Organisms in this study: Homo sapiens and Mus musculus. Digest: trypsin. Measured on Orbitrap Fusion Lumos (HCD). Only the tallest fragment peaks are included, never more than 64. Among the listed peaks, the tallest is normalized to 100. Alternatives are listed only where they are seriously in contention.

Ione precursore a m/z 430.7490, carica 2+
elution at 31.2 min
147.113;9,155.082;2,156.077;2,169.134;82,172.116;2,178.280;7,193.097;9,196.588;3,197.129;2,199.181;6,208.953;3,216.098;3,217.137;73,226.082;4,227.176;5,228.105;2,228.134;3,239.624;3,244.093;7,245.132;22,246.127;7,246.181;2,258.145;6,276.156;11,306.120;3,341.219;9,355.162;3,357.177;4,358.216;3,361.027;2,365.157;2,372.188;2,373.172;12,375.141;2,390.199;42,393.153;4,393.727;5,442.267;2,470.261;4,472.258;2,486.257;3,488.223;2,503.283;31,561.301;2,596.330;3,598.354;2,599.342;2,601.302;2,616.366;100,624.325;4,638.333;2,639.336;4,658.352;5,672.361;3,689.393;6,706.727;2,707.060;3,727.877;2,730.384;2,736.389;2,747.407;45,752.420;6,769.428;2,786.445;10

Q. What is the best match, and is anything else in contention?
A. LMLINEK
Confidence: confident

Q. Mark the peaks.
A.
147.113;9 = y1,155.082;2 = ?,156.077;2 = ?,169.134;82 = ?,172.116;2 = ?,178.280;7 = ?,193.097;9 = ?,196.588;3 = ?,197.129;2 = ?,199.181;6 = internal LI-28,208.953;3 = ?,216.098;3 = internal NE-28,217.137;73 = a2,226.082;4 = internal NE-18,227.176;5 = internal LI,228.105;2 = ?,228.134;3 = internal IN,239.624;3 = ?,244.093;7 = internal NE,245.132;22 = b2,246.127;7 = ?,246.181;2 = ?,258.145;6 = y2-18,276.156;11 = y2,306.120;3 = ?,341.219;9 = internal LIN,355.162;3 = ?,357.177;4 = internal INE,358.216;3 = b3,361.027;2 = ?,365.157;2 = ?,372.188;2 = y3-18,373.172;12 = y3-17,375.141;2 = ?,390.199;42 = y3,393.153;4 = ?,393.727;5 = ?,442.267;2 = ?,470.261;4 = internal LINE,472.258;2 = internal MLIN,486.257;3 = y4-17,488.223;2 = ?,503.283;31 = y4,561.301;2 = ?,596.330;3 = ?,598.354;2 = y5-18,599.342;2 = y5-17,601.302;2 = ?,616.366;100 = y5,624.325;4 = ?,638.333;2 = ?,639.336;4 = ?,658.352;5 = ?,672.361;3 = ?,689.393;6 = ?,706.727;2 = ?,707.060;3 = ?,727.877;2 = ?,730.384;2 = y6-17,736.389;2 = ?,747.407;45 = y6,752.420;6 = ?,769.428;2 = ?,786.445;10 = ?

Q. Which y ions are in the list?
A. y1, y2, y3, y4, y5 and y6.